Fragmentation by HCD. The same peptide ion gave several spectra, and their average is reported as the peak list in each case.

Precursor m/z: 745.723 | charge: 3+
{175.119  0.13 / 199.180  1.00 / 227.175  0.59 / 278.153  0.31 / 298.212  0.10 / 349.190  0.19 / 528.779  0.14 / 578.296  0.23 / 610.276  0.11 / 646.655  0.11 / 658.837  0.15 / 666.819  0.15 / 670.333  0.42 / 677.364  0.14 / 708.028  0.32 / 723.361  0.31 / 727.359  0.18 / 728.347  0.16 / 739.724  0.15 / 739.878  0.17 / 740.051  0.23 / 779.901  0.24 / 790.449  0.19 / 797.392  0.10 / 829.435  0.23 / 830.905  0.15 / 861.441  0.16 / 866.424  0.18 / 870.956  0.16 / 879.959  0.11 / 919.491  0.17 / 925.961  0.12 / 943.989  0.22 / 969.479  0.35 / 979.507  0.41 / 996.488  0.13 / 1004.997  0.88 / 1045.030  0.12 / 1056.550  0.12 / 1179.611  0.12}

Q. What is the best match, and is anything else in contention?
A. LLASEKDRHEHELVTQAMK
Estimated probability: 0.99
Also possible: none found

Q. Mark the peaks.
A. 199.18 = a(2) | 227.18 = b(2) | 278.15 = y(2) | 298.21 = b(3) | 349.19 = y(3) | 528.78 = y(9)^2 | 578.30 = y(5) | 646.66 = y(16)^3 | 658.84 = b(11)^2 | 670.33 = y(17)^3 | 677.36 = y(6) | 708.03 = y(18)^3 | 723.36 = b(12)^2 | 739.72 = p-H2O^3 | 739.88 = y(12)^2 | 740.05 = p-NH3^3 | 779.90 = b(13)^2 | 790.45 = y(7) | 797.39 = y(13)^2 | 829.44 = b(14)^2 | 861.44 = y(14)^2 | 870.96 = b(15)-H2O^2 | 879.96 = b(15)^2 | 919.49 = y(8) | 925.96 = y(15)^2 | 943.99 = b(16)^2 | 969.48 = y(16)^2 | 979.51 = b(17)^2 | 996.49 = y(17)-NH3^2 | 1005.00 = y(17)^2 | 1045.03 = b(18)^2 | 1056.55 = y(9) | 1179.61 = b(10)